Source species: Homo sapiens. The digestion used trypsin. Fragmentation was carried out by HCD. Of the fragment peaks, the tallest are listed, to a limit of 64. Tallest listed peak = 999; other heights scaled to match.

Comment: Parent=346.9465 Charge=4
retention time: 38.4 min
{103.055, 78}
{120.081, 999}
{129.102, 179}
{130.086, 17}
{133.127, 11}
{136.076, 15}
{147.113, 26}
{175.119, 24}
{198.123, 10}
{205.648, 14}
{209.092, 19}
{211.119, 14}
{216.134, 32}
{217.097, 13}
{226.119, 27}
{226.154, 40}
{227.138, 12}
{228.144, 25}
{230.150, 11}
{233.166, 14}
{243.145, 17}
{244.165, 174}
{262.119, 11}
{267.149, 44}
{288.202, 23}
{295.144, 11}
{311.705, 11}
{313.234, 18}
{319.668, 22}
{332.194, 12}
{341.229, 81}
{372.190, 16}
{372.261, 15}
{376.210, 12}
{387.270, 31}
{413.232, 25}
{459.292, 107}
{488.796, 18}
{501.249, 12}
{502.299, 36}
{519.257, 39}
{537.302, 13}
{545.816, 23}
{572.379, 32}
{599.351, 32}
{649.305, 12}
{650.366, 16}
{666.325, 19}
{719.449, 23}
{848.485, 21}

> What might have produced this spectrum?
FFNKEFLSKPK, probability 99%

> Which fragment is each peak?
- imm. F, 120.081
- y1-18, 129.102
- y2, 244.165
- y4, 459.292
- a2, 267.149
- y2-18, 226.154
- internal-FNKE, 519.257
- internal-SK, 216.134
- y5, 572.379
- y1, 147.113
- y10^3, 413.232
- y6, 719.449
- y9^2, 545.816
- y7, 848.485
- b5, 666.325
- y8^2, 488.796
- y1-17, 130.086
- internal-NK, 243.145
- internal-NKE, 372.190
- y3, 372.261
- y9-17^2, 537.302
- y2-17, 227.138
- internal-FN, 262.119
- b2, 295.144
- y4^2, 230.150
- internal-SK-18, 198.123